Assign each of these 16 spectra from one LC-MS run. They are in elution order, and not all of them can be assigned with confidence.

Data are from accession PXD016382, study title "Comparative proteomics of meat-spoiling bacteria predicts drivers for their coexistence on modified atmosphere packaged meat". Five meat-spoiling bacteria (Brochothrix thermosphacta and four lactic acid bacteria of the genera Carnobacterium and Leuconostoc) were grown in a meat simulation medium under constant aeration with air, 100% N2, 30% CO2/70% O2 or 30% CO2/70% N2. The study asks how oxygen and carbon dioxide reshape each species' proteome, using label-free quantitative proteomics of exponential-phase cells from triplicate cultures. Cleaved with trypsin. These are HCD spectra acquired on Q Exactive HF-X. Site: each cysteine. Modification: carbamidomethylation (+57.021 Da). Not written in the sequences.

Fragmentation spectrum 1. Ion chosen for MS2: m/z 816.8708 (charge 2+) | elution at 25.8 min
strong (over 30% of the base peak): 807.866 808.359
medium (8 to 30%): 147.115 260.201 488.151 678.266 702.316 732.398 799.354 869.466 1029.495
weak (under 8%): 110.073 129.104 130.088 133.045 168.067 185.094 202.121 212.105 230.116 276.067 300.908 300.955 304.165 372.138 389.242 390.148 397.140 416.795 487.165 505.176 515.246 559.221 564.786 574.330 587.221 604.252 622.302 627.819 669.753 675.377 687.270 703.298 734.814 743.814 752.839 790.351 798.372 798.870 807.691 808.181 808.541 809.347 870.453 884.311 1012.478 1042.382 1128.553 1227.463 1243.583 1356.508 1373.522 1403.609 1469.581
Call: QTCDVCHGTGQEIK - confident
Molecular formula: C64H105N21O25S2; Residues the ladder does not order: G10-Q11
Fragment matches: 147.115 -> y1, 260.201 -> y2, 389.242 -> y3, 574.330 -> y5, 675.377 -> y6, 732.398 -> y7, 869.466 -> y8, 1029.495 -> y9, 515.246 -> y9 2+, 1128.553 -> y10, 564.786 -> y10 2+, 1243.583 -> y11, 622.302 -> y11 2+, 1403.609 -> y12, 702.316 -> y12 2+, 752.839 -> y13 2+, 230.116 -> b2, 390.148 -> b3, 505.176 -> b4, 604.252 -> b5, 1373.522 -> b12, 687.270 -> b12 2+, 743.814 -> b13 2+, 129.104 -> y1-H2O, 130.088 -> y1-NH3, 1012.478 -> y9-NH3, 212.105 -> b2-H2O, 372.138 -> b3-H2O, 487.165 -> b4-H2O, 488.151 -> b4-NH3, 587.221 -> b5-NH3, 884.311 -> b7-NH3, 1042.382 -> b9-NH3, 1227.463 -> b11-NH3, 1356.508 -> b12-NH3, 678.266 -> b12-H2O 2+, 1469.581 -> b13-NH3, 734.814 -> b13-H2O 2+, 202.121 -> a2, 807.866 -> prec-H2O 2+, 808.359 -> prec-NH3 2+, 276.067 -> CD internal, 110.073 -> imm(H), 133.045 -> imm(C(cam))

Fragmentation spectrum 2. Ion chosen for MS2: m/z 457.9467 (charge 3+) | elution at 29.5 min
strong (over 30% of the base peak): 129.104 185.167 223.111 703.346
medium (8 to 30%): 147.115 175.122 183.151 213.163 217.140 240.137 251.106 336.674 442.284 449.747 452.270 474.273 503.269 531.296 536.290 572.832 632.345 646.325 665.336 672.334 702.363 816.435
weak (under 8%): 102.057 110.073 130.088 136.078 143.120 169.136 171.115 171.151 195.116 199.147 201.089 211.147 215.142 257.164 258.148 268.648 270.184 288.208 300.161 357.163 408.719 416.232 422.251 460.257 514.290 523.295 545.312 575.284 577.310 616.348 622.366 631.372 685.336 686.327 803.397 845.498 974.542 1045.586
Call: KVVAETLKPMQK - fairly confident
Molecular formula: C61H110N16O17S; Residues the ladder does not order: T6-L7, P9-Q11
Fragment matches: 147.115 -> y1, 503.269 -> y4, 631.372 -> y5, 845.498 -> y7, 974.542 -> y8, 1045.586 -> y9, 523.295 -> y9 2+, 572.832 -> y10 2+, 622.366 -> y11 2+, 129.104 -> y1-H2O, 130.088 -> y1-NH3, 257.164 -> y2-H2O, 258.148 -> y2-NH3, 514.290 -> y9-H2O 2+, 211.147 -> b2-NH3, 452.270 -> prec-NH3 3+, 102.057 -> imm(E)
Probable co-eluting peptide: VLGNGAVER, charge 2, m/z 457.76; its peaks: 175.122 -> y1, 213.163 -> b2, 270.184 -> b3, 474.273 -> y4, 531.296 -> y5, 702.363 -> y7

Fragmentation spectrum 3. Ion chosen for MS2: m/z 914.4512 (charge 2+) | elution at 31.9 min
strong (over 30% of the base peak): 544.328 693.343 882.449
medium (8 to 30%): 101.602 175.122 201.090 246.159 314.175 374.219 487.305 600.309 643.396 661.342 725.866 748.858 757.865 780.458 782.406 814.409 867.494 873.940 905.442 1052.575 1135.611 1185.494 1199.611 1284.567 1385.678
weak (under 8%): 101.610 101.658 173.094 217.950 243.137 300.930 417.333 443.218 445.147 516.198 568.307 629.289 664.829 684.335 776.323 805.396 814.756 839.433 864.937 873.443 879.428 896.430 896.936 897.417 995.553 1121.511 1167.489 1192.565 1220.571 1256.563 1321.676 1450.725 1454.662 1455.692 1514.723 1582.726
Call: AEIEGEM(+15.99)GQSHVGLQAR - confident
Molecular formula: C74H122N24O28S; Residues the ladder does not order: A1-E2
Fragment matches: 175.122 -> y1, 246.159 -> y2, 374.219 -> y3, 487.305 -> y4, 544.328 -> y5, 643.396 -> y6, 780.458 -> y7, 867.494 -> y8, 995.553 -> y9, 1052.575 -> y10, 1199.611 -> y11, 600.309 -> y11 2+, 664.829 -> y12 2+, 1385.678 -> y13, 693.343 -> y13 2+, 1514.723 -> y14, 757.865 -> y14 2+, 814.409 -> y15 2+, 201.090 -> b2, 314.175 -> b3, 443.218 -> b4, 629.289 -> b6, 776.323 -> b7, 1185.494 -> b11, 1284.567 -> b12, 1582.726 -> b15, 1135.611 -> y11-CH4SO, 568.307 -> y11-CH4SO 2+, 1321.676 -> y13-CH4SO, 661.342 -> y13-CH4SO 2+, 684.335 -> y13-H2O 2+, 1450.725 -> y14-CH4SO, 725.866 -> y14-CH4SO 2+, 748.858 -> y14-H2O 2+, 782.406 -> y15-CH4SO 2+, 805.396 -> y15-H2O 2+, 1167.489 -> b11-H2O, 1220.571 -> b12-CH4SO, 173.094 -> a2, 882.449 -> prec-CH4SO 2+, 905.442 -> prec-H2O 2+, 243.137 -> EI internal

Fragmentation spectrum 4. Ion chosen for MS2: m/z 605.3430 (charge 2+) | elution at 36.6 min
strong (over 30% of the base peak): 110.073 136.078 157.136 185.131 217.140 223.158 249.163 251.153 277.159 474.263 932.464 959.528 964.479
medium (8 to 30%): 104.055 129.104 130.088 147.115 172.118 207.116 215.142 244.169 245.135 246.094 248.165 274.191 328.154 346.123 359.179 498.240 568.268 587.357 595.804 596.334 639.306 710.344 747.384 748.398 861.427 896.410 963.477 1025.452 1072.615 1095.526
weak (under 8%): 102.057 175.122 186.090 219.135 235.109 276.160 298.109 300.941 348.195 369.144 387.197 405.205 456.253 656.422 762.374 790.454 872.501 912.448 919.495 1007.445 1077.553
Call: HLSSETGILPR - confident
Molecular formula: C52H88N16O17; Residues the ladder does not order: S4-E5, T6-P10
Fragment matches: 175.122 -> y1, 656.422 -> y6, 872.501 -> y8, 959.528 -> y9, 1072.615 -> y10, 251.153 -> b2, 223.158 -> a2, 596.334 -> prec-H2O 2+, 102.057 -> imm(E), 110.073 -> imm(H)
Probable co-eluting peptide: ALEGEAAYEEK, charge 2, m/z 605.29; its peaks: 147.115 -> y1, 185.131 -> b2, 276.160 -> y2, 405.205 -> y3, 568.268 -> y4, 639.306 -> y5, 710.344 -> y6, 896.410 -> y8, 1025.452 -> y9

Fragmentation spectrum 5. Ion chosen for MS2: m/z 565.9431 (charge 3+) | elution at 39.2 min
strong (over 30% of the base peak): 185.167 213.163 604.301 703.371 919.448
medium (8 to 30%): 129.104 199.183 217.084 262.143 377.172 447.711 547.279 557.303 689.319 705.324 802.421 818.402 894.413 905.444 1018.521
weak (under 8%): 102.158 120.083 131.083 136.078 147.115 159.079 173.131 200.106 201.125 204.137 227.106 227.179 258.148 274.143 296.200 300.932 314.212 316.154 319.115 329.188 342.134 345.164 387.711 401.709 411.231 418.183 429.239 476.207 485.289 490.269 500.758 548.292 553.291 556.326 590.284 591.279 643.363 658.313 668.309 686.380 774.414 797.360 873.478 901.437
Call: SHHNVGGLPEDMQFK - fairly confident
Molecular formula: C73H110N22O23S; Residues the ladder does not order: S1-N4, V5-G7, M12-F14
Fragment matches: 147.115 -> y1, 553.291 -> y4, 668.309 -> y5, 797.360 -> y6, 894.413 -> y7, 447.711 -> y7 2+, 476.207 -> b4, 689.319 -> b7, 345.164 -> b7 2+, 401.709 -> b8 2+, 129.104 -> y1-H2O, 120.083 -> imm(F)
Probable co-eluting peptide: ILSINEETGR, charge 2, m/z 566.31; its peaks: 227.179 -> b2, 314.212 -> b3, 591.279 -> y5, 705.324 -> y6, 905.444 -> y8

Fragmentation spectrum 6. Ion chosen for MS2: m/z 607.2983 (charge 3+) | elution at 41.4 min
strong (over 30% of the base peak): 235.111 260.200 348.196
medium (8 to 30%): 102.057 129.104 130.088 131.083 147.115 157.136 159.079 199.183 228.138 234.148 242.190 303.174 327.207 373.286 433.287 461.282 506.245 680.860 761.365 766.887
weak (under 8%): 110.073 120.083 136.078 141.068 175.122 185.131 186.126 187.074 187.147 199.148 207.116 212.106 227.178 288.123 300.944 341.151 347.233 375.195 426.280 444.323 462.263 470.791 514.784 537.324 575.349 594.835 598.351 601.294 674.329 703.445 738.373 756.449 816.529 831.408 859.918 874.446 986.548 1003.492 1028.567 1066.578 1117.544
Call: TGEGDGDDEQIKIDLSK - confident
Molecular formula: C74H122N20O33; Residues the ladder does not order: G6-D7, E9-Q10
Fragment matches: 147.115 -> y1, 234.148 -> y2, 347.233 -> y3, 462.263 -> y4, 575.349 -> y5, 703.445 -> y6, 816.529 -> y7, 537.324 -> y9 2+, 594.835 -> y10 2+, 680.860 -> y12 2+, 738.373 -> y13 2+, 766.887 -> y14 2+, 831.408 -> y15 2+, 859.918 -> y16 2+, 159.079 -> b2, 288.123 -> b3, 129.104 -> y1-H2O, 130.088 -> y1-NH3, 141.068 -> b2-H2O, 131.083 -> a2, 601.294 -> prec-H2O 3+, 102.057 -> imm(E)

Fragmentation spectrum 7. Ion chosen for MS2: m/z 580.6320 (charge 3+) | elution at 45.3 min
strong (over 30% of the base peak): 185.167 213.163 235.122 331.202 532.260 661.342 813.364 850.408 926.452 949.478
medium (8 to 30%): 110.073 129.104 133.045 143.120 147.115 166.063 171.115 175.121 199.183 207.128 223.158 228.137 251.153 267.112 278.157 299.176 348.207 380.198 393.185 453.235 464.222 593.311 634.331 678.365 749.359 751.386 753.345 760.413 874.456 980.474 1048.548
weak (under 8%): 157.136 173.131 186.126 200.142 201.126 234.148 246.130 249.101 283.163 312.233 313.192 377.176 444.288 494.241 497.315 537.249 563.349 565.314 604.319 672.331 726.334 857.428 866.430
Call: EHIGGVCLNVGCIPSK - confident
Molecular formula: C73H122N22O23S2; Residues the ladder does not order: E1-H2
Fragment matches: 147.115 -> y1, 234.148 -> y2, 331.202 -> y3, 444.288 -> y4, 604.319 -> y5, 661.342 -> y6, 760.413 -> y7, 874.456 -> y8, 267.112 -> b2, 380.198 -> b3, 494.241 -> b5, 593.311 -> b6, 753.345 -> b7, 377.176 -> b7 2+, 866.430 -> b8, 980.474 -> b9, 129.104 -> y1-H2O, 313.192 -> y3-H2O, 857.428 -> y8-NH3, 672.331 -> y13-NH3 2+, 249.101 -> b2-H2O, 565.314 -> a6, 228.137 -> IGG internal, 110.073 -> imm(H), 133.045 -> imm(C(cam))

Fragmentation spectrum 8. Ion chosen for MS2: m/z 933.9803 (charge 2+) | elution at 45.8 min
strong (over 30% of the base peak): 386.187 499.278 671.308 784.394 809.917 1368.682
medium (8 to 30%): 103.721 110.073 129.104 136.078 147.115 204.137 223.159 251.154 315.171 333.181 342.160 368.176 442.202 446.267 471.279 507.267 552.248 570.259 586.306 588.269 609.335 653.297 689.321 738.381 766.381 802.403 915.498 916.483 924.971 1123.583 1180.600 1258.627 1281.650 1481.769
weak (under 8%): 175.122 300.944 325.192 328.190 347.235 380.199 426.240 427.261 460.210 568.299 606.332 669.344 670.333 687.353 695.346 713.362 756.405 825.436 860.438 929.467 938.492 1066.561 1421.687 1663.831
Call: FTHISTGGGASLEYLEGK - confident
Molecular formula: C83H127N21O28; Residues the ladder does not order: G9-A10, S11-L12
Fragment matches: 147.115 -> y1, 204.137 -> y2, 333.181 -> y3, 446.267 -> y4, 609.335 -> y5, 738.381 -> y6, 938.492 -> y8, 1066.561 -> y10, 1123.583 -> y11, 1180.600 -> y12, 1281.650 -> y13, 1368.682 -> y14, 1481.769 -> y15, 809.917 -> y16 2+, 860.438 -> y17 2+, 386.187 -> b3, 499.278 -> b4, 586.306 -> b5, 687.353 -> b6, 929.467 -> b10, 1258.627 -> b13, 1421.687 -> b14, 1663.831 -> b16, 129.104 -> y1-H2O, 315.171 -> y3-H2O, 368.176 -> b3-H2O, 568.299 -> b5-H2O, 669.344 -> b6-H2O, 471.279 -> a4, 924.971 -> prec-H2O 2+, 223.159 -> HI-CO internal, 251.154 -> HI internal, 110.073 -> imm(H), 136.078 -> imm(Y)

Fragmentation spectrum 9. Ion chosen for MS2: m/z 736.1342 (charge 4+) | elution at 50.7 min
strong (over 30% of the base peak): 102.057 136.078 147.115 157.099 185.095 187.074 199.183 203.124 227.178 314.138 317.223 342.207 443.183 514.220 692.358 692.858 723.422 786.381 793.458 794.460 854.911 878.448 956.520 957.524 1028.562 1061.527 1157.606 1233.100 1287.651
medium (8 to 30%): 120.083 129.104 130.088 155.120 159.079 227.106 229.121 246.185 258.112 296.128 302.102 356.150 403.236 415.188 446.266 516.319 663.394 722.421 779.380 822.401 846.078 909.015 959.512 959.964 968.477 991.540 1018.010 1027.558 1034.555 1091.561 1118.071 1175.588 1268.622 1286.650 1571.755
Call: VMTETNAQSYSFNNAIVATGSRPIEIK - tentative
Fragment matches: 147.115 -> y1, 909.015 -> y17 2+, 130.088 -> y1-NH3, 1268.622 -> b24-NH3 2+, 203.124 -> a2, 120.083 -> imm(F), 136.078 -> imm(Y)

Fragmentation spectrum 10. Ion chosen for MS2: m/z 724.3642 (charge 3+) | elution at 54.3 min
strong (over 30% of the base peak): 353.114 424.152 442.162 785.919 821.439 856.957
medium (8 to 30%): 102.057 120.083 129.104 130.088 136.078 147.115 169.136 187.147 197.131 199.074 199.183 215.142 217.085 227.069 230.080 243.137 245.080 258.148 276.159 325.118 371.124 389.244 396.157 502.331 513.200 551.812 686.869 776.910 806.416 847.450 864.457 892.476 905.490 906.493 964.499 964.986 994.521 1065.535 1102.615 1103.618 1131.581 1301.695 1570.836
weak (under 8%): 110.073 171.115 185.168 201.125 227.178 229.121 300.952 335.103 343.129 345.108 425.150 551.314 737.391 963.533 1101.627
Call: ENGSAAAPTAGLHFTEDLLEK - fairly confident
Molecular formula: C94H147N25O34; Residues the ladder does not order: E1-N2, G3-S4, G11-L12, T15-D17
Fragment matches: 147.115 -> y1, 276.159 -> y2, 389.244 -> y3, 502.331 -> y4, 847.450 -> y7, 994.521 -> y8, 1131.581 -> y9, 1301.695 -> y11, 686.869 -> y12 2+, 737.391 -> y13 2+, 1570.836 -> y14, 785.919 -> y14 2+, 821.439 -> y15 2+, 856.957 -> y16 2+, 892.476 -> y17 2+, 964.499 -> y19 2+, 129.104 -> y1-H2O, 130.088 -> y1-NH3, 258.148 -> y2-H2O, 776.910 -> y14-H2O 2+, 227.069 -> b2-NH3, 371.124 -> b4-NH3, 442.162 -> b5-NH3, 513.200 -> b6-NH3, 102.057 -> a1, 171.115 -> GL internal, 199.183 -> LL-CO internal, 201.125 -> DL-CO internal, 215.142 -> LE-CO internal, 217.085 -> ED-CO internal, 227.178 -> LL internal, 229.121 -> DL internal, 243.137 -> LE internal, 245.080 -> ED internal, 110.073 -> imm(H), 120.083 -> imm(F)

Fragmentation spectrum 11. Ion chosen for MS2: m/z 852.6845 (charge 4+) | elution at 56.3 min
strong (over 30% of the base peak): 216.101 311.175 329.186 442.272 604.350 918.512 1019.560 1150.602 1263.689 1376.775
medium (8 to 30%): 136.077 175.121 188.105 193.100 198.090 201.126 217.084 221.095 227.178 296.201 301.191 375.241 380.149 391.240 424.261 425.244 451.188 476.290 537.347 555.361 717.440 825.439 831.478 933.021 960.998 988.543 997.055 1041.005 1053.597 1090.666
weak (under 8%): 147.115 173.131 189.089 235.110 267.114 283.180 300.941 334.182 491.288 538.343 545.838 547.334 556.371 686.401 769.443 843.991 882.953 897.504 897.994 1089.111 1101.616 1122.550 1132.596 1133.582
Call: GYLSQYM(+15.99)VTDNDKMEAVLENPYILITDKK - doubtful; or GYLSQYMVTDNDKM(+15.99)EAVLENPYILITDKK - doubtful
Fragment matches for the first candidate: 147.115 -> y1, 491.288 -> y4, 1090.666 -> y9, 545.838 -> y9 2+, 221.095 -> b2, 334.182 -> b3, 193.100 -> a2, 136.077 -> imm(Y)
Probable co-eluting peptide: NTILIMTSNLGATSLR, charge 2, m/z 852.98; its peaks: 175.121 -> y1, 216.101 -> b2, 329.186 -> b3, 375.241 -> y3, 442.272 -> b4, 476.290 -> y4, 555.361 -> b5, 604.350 -> y6, 686.401 -> b6, 831.478 -> y8, 918.512 -> y9, 1019.560 -> y10, 1101.616 -> b10, 1150.602 -> y11, 1263.689 -> y12, 1376.775 -> y13

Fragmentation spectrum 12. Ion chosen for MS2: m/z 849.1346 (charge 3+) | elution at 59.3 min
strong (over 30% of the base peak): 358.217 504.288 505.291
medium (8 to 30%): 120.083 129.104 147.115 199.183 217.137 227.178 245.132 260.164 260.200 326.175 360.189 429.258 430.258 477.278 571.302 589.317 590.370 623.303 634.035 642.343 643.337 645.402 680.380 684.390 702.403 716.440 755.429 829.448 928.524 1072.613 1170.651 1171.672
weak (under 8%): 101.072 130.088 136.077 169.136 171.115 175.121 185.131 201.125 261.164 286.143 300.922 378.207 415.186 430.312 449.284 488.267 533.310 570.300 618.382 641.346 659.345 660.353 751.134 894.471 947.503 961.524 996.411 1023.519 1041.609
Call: YTLVIGQGDPTSAAVDQLASQGIIK - fairly confident
Molecular formula: C112H185N29O38; Residues the ladder does not order: Y1-L3, I5-D9, P10-V15, D16-L18, S20-Q21, G22-I23
Fragment matches: 147.115 -> y1, 260.200 -> y2, 430.312 -> y4, 645.402 -> y6, 716.440 -> y7, 1072.613 -> y10, 378.207 -> b3, 477.278 -> b4, 947.503 -> b9, 129.104 -> y1-H2O, 130.088 -> y1-NH3, 449.284 -> a4, 101.072 -> imm(Q), 136.077 -> imm(Y)

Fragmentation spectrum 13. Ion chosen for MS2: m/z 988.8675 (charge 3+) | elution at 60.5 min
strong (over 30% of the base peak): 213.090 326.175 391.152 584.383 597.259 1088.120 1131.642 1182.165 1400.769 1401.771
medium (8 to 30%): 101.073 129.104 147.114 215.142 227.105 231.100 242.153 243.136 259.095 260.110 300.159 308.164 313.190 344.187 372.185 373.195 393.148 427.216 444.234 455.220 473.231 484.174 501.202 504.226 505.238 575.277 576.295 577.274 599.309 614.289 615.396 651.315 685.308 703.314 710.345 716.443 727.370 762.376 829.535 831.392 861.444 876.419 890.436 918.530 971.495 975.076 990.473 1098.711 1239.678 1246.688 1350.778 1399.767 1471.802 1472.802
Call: ETLEETSPEISADVIDHGIVLTGGGALLK - fairly confident
Molecular formula: C129H214N32O47; Residues the ladder does not order: E1-T2, P8-E9, S11-I15, D16-H17, G18-V20, G23-L28
Fragment matches: 147.114 -> y1, 615.396 -> y7, 716.443 -> y8, 829.535 -> y9, 1098.711 -> y12, 1350.778 -> y14, 918.530 -> y19 2+, 975.076 -> y20 2+, 1088.120 -> y22 2+, 1131.642 -> y23 2+, 1182.165 -> y24 2+, 1246.688 -> y25 2+, 231.100 -> b2, 344.187 -> b3, 473.231 -> b4, 703.314 -> b6, 129.104 -> y1-H2O, 213.090 -> b2-H2O, 326.175 -> b3-H2O, 455.220 -> b4-H2O, 685.308 -> b6-H2O, 242.153 -> GAL internal, 372.185 -> LEE internal

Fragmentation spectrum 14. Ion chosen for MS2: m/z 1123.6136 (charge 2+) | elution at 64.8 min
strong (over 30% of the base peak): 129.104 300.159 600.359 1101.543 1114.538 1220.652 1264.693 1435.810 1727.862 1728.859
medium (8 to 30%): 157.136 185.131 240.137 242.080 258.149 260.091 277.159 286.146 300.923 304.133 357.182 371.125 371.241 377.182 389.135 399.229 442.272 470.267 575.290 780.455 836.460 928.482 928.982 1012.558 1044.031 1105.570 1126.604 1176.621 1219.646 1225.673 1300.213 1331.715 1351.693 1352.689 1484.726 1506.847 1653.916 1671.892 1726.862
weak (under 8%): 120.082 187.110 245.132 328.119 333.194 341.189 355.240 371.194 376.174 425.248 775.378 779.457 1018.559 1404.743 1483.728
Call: FSSISAFAPIVNPSEVPWGIK - fairly confident
Molecular formula: C107H160N24O29; Residues the ladder does not order: F1-A6, P9-I10, S14-V16, P17-K21
Fragment matches: 600.359 -> y5, 1012.558 -> y9, 1126.604 -> y10, 1225.673 -> y11, 1435.810 -> y13, 1506.847 -> y14, 1653.916 -> y15, 1331.715 -> b13, 129.104 -> y1-H2O, 304.133 -> b3-H2O, 575.290 -> b6-H2O, 120.082 -> imm(F)

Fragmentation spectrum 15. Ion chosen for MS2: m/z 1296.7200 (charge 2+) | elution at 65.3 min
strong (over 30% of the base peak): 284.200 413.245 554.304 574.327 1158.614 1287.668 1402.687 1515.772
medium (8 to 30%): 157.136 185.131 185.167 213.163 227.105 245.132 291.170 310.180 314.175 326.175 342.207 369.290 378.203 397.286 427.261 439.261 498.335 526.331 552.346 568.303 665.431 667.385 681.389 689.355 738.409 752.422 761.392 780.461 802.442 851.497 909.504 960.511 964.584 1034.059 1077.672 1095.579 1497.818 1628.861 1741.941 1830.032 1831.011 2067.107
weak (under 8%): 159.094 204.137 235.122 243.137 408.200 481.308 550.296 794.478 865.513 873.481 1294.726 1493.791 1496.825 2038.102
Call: VLAIEPEVILLDEPTSALDPVSSGK - confident
Molecular formula: C116H194N26O40; Residues the ladder does not order: V1-L2, P6-E7, P14-T15, P20-V21, G24-K25
Fragment matches: 204.137 -> y2, 291.170 -> y3, 378.203 -> y4, 574.327 -> y6, 689.355 -> y7, 802.442 -> y8, 873.481 -> y9, 960.511 -> y10, 1158.614 -> y12, 1287.668 -> y13, 1402.687 -> y14, 1515.772 -> y15, 1628.861 -> y16, 1741.941 -> y17, 2067.107 -> y20, 1034.059 -> y20 2+, 213.163 -> b2, 284.200 -> b3, 397.286 -> b4, 526.331 -> b5, 752.422 -> b7, 851.497 -> b8, 964.584 -> b9, 1077.672 -> b10, 185.167 -> a2, 369.290 -> a4, 498.335 -> a5, 157.136 -> LA-CO internal, 185.131 -> LA internal, 227.105 -> EP internal, 243.137 -> IE internal, 314.175 -> AIE internal, 326.175 -> PEV internal, 342.207 -> EVI internal, 427.261 -> LAIE internal, 439.261 -> PEVI internal, 552.346 -> PEVIL internal, 665.431 -> PEVILL internal

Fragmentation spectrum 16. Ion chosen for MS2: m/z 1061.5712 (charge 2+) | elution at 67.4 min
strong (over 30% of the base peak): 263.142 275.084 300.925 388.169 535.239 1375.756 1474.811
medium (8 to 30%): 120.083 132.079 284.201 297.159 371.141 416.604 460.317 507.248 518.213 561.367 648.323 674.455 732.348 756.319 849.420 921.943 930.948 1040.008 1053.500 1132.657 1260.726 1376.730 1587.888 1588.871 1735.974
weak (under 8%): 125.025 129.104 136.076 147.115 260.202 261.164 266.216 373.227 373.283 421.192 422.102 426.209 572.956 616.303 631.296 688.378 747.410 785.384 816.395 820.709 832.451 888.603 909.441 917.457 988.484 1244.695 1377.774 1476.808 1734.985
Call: NCLFIVDQEDTLLTSIIK - confident
Molecular formula: C94H156N22O31S; Residues the ladder does not order: N1-C2, E9-D10, T11-L12
Fragment matches: 147.115 -> y1, 260.202 -> y2, 373.283 -> y3, 460.317 -> y4, 561.367 -> y5, 674.455 -> y6, 888.603 -> y8, 1132.657 -> y10, 1260.726 -> y11, 1375.756 -> y12, 688.378 -> y12 2+, 1474.811 -> y13, 1587.888 -> y14, 1734.985 -> y15, 275.084 -> b2, 388.169 -> b3, 535.239 -> b4, 648.323 -> b5, 129.104 -> y1-H2O, 371.141 -> b3-NH3, 518.213 -> b4-NH3, 631.296 -> b5-NH3, 507.248 -> a4, 261.164 -> LF internal, 421.192 -> CLF internal, 120.083 -> imm(F), 1735.974 -> y15 M+1